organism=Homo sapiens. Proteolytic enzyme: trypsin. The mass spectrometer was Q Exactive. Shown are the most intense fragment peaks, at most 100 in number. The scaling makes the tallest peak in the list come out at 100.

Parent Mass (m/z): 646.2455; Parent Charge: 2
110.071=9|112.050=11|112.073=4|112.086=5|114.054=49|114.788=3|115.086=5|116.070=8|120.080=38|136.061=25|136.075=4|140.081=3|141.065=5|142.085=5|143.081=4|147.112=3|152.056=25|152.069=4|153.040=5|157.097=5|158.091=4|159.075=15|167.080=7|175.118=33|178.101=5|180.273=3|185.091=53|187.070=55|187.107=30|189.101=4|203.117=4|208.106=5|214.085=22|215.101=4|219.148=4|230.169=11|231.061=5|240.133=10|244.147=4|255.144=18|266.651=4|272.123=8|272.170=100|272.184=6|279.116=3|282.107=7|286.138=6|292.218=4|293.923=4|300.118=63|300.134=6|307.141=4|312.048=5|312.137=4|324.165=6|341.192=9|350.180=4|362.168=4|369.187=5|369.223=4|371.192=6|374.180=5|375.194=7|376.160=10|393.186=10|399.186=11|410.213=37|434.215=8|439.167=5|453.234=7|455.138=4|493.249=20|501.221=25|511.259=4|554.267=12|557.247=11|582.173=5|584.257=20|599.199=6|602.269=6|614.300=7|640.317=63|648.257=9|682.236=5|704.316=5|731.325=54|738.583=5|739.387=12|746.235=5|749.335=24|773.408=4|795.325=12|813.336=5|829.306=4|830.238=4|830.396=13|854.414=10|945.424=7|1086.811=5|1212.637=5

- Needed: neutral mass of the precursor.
  The neutral mass is 1290.476 Da, from (m/z − 1.00728) × 2.

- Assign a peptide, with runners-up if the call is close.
  #1 [Acetyl]-AADVFM[Oxidation]C[Carbamidomethyl]S[Phospho]PR [0.99]

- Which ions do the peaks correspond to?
  112.086 is immonium R-17, 114.054 is b1, 120.080 is immonium F, 157.097 is a2, 158.091 is y1-17, 167.080 is b2-18, 175.118 is y1, 185.091 is b2, 255.144 is y2-17, 272.123 is a3, 272.170 is y2, 282.107 is b3-18, 286.138 is int(ADV), 300.118 is b3, 341.192 is y3-98, 362.168 is int(DVF), 371.192 is a4, 399.186 is b4, 439.167 is y3, 455.138 is int(FM[Oxidation]C[Carbamidomethyl]), 501.221 is y4-98, 582.173 is y4-17, 599.199 is y4, 648.257 is y5-98, 682.236 is y5-64, 746.235 is y5, 795.325 is y6-98, 829.306 is y6-64

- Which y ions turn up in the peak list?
  y1, y2, y3, y4 and y5.

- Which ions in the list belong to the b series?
  b1, b2, b3 and b4.

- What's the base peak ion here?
  Ion: y2. m/z: 272.170. Corresponds to the last 2 residues (PR), charge 1+.

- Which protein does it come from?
  MLX-interacting protein (MLXIP, Q9HAP2), residues 2 to 11.